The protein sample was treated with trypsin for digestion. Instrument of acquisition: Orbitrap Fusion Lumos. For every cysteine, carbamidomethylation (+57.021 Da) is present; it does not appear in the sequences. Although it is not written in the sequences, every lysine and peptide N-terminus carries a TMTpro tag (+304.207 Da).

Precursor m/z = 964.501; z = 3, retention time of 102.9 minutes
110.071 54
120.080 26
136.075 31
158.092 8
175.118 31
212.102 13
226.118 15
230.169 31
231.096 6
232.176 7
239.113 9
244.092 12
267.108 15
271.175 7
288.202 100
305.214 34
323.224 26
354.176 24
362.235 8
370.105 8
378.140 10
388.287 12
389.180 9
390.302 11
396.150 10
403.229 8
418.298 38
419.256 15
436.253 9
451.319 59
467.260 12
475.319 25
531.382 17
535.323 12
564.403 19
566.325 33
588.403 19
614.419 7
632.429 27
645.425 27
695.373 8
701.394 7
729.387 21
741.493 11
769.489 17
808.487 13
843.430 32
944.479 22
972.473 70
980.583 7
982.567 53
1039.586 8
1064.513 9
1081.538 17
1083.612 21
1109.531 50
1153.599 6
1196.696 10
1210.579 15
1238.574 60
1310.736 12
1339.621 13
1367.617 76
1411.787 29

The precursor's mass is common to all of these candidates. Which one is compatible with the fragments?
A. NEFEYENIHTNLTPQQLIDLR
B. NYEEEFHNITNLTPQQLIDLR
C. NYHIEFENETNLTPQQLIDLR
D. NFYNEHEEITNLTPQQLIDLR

(D)
Matched b and y fragment ions: 10 for A, 10 for B, 9 for C and 16 for D.

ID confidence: 0.99
Fragment ions:
- 110.071: imm. H
- 120.080: imm. F
- 136.075: imm. Y
- 158.092: y1-NH3+
- 175.118: y1+
- 226.118: internal PQ
- 239.113: internal EH-CO
- 244.092: internal NE
- 267.108: internal EH
- 271.175: y2-NH3+
- 288.202: y2+
- 305.214: intact tag
- 354.176: internal PQQ
- 378.140: internal EHE-H2O
- 396.150: internal EHE
- 403.229: y3+
- 419.256: b1+
- 467.260: internal PQQL
- 566.325: b2+
- 695.373: internal PQQLID
- 701.394: a3+
- 729.387: b3+
- 843.430: b4+
- 944.479: a5+
- 972.473: b5+
- 982.567: y8+
- 1081.538: a6+
- 1083.612: y9+
- 1109.531: b6+
- 1196.696: y10+
- 1210.579: a7+
- 1238.574: b7+
- 1310.736: y11+
- 1339.621: a8+
- 1367.617: b8+
- 1411.787: y12+